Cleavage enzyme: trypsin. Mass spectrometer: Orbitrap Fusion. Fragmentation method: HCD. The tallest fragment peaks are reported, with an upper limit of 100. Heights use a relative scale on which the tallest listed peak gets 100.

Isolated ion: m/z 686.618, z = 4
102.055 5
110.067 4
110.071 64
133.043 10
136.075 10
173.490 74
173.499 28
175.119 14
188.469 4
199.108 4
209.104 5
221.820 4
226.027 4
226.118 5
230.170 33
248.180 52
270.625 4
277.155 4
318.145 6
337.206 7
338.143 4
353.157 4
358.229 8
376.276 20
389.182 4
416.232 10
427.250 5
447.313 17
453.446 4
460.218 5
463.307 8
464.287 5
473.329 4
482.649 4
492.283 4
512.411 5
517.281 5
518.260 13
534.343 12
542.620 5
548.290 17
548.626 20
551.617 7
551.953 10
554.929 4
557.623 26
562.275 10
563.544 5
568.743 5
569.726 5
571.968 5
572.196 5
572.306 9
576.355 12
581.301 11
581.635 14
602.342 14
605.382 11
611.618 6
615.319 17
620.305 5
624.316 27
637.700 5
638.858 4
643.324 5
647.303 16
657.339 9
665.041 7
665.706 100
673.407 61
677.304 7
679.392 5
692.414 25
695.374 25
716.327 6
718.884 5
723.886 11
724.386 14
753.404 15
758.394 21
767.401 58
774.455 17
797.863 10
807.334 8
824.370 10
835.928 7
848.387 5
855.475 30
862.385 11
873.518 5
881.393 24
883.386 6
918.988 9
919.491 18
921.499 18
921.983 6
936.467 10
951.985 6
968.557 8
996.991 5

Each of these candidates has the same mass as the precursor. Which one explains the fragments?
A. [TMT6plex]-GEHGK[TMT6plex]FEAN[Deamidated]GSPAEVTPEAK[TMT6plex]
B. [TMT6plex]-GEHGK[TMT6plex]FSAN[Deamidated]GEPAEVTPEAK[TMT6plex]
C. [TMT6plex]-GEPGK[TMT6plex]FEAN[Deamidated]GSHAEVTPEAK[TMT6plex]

C

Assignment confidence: high
Assignments: imm E 102.055, imm H 110.071, intact tag 230.170, y4(2+) 337.206, int. HAE 338.143, int. GSHA 353.157, y1 376.276, b2 416.232, y2 447.313, b5(2+) 464.287, b12(3+) 557.623, y3 576.355, b13(3+) 581.301, b13(3+) M+1 581.635, b7(2+) 602.342, b14(3+) 624.316, b15(3+) 657.339, y4 673.407, b9(2+) 695.374, b10(2+) 723.886, b10(2+) M+1 724.386, b11-H2O(2+) 758.394, b11(2+) 767.401, y5 774.455, b12(2+) 835.928, y6 873.518